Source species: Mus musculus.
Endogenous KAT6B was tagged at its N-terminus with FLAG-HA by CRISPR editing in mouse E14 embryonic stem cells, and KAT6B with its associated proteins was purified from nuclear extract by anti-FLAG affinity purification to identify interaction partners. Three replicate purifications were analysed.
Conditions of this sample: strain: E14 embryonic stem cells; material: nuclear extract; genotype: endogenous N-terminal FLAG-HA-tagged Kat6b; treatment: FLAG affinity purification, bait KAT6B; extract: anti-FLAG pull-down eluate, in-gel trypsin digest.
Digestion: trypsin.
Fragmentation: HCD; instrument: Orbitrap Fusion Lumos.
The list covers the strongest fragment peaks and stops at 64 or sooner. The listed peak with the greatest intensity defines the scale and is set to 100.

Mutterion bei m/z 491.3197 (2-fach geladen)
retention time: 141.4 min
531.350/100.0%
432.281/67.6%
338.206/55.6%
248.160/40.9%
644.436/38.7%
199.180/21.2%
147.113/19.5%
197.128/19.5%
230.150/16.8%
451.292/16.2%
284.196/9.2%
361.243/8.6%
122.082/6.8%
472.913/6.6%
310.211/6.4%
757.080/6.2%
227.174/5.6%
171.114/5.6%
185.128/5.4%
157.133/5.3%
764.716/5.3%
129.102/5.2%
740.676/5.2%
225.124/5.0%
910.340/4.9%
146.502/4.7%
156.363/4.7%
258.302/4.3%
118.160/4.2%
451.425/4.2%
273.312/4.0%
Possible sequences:
1. [Gln->pyro-Glu]-QLLLVALTK | high
PTMs: cyclisation to pyroglutamate on the N-terminus
Molecular formula: C47H84N10O12
Calculated monoisotopic mass: 980.6270 Da
Intensity explained: 88%
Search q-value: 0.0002
From protein: URB2 ribosome biogenesis 2 homolog (S. cerevisiae) (Urb2, E9Q7L1)
Location: 1051-1059
Precursor neutral mass: 980.625 Da
Order taken from the database: Q1-L2
Annotated peaks: {"y5": 531.350, "y4": 432.281, "b3": 338.206, "y2": 248.160, "y6": 644.436, "LL-28 internal": 199.180, "y1": 147.113, "a2": 197.128, "y2-18": 230.150, "b4": 451.292, "LVA internal": 284.196, "y3": 361.243, "a3": 310.211, "LL internal": 227.174, "VA internal": 171.114, "AL internal": 185.128, "AL-28 internal": 157.133, "y1-18": 129.102, "b2": 225.124}